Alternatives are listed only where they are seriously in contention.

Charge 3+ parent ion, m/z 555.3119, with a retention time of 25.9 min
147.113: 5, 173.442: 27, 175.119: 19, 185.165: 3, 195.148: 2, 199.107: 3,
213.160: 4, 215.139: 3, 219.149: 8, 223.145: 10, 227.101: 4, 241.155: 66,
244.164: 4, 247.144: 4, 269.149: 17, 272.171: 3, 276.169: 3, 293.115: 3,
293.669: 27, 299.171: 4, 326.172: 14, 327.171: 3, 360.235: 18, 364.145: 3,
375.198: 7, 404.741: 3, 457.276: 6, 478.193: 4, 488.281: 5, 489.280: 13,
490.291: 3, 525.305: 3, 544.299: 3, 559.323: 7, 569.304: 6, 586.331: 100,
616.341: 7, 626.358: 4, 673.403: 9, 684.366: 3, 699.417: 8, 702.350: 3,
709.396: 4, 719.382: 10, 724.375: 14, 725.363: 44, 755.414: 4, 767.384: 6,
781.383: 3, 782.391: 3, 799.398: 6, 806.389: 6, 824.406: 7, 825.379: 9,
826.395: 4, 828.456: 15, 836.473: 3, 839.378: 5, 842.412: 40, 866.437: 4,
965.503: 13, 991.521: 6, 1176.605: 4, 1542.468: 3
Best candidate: VFKLNAYEIPEGKR
Estimated probability: 99%
Elemental formula: C77H122N20O21
Calculated monoisotopic mass: 1662.9093 Da
Precursor mass error: +2.7 ppm
Intensity explained: 40%
Bond coverage: 9 of 13
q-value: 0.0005
Protein match: DNA gyrase subunit A (gyrA, Q18C90)
Location: 563-576
Protein's organism: Clostridioides difficile
Measured neutral mass: 1662.914 Da
Residues whose order the peaks leave open: V1-F2, K3-L4, N5-A6, G12-K13
Matched peaks: 175.119 [y1+], 360.235 [y3+], 489.280 [y4+], 586.331 [y5+], 293.669 [y5++], 699.417 [y6+], 828.456 [y7+], 991.521 [y8+], 1176.605 [y10+], 709.396 [y12++], 247.144 [b2+], 673.403 [b6+], 836.473 [b7+], 965.503 [b8+], 569.304 [y5-NH3+], 219.149 [a2+], 299.171 [internal LNA], 478.193 [internal NAYE]

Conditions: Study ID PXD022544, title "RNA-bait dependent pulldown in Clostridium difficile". The specimen is from Clostridioides difficile 630. Recorded for this sample: strain: 630; material: cell lysate; extract: RNA-bait pull-down eluate (streptavidin beads). Proteins were subjected to digestion with trypsin. MS2 spectra: HCD, acquired on Orbitrap Fusion.